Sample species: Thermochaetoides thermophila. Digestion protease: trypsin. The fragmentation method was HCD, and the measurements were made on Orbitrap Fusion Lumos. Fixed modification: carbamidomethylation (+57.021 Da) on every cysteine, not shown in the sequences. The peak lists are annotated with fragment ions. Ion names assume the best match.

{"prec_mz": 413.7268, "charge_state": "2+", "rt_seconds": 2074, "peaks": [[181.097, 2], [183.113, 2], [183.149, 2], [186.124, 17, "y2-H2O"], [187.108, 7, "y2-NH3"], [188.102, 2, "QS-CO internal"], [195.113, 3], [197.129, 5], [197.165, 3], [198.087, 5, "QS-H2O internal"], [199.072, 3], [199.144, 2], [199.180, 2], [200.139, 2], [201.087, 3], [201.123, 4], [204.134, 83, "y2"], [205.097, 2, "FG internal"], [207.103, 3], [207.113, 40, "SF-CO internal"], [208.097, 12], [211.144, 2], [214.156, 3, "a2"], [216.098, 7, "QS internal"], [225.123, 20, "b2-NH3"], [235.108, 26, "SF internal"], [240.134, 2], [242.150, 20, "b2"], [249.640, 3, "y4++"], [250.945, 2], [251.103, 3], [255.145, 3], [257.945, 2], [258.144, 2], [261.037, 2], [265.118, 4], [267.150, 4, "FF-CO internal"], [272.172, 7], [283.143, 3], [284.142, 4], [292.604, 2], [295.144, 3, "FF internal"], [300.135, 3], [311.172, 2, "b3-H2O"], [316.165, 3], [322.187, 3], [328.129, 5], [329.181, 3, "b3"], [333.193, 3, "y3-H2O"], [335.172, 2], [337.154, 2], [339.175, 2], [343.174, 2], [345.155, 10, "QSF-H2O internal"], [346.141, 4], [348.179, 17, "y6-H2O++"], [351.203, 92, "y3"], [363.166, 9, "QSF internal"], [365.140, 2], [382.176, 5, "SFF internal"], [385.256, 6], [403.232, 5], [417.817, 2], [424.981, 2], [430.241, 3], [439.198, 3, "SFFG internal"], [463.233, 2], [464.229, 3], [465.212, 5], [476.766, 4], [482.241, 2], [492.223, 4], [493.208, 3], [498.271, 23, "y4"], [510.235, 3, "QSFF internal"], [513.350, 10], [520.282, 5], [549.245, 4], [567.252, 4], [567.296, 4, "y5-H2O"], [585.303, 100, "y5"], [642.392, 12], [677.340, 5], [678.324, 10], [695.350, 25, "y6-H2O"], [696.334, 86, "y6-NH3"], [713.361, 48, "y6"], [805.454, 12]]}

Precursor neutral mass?
Mass (neutral) 825.439 Da, computed as (m/z − 1.00728) × 2.

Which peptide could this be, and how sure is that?
IQSFFGK
How sure: 0.99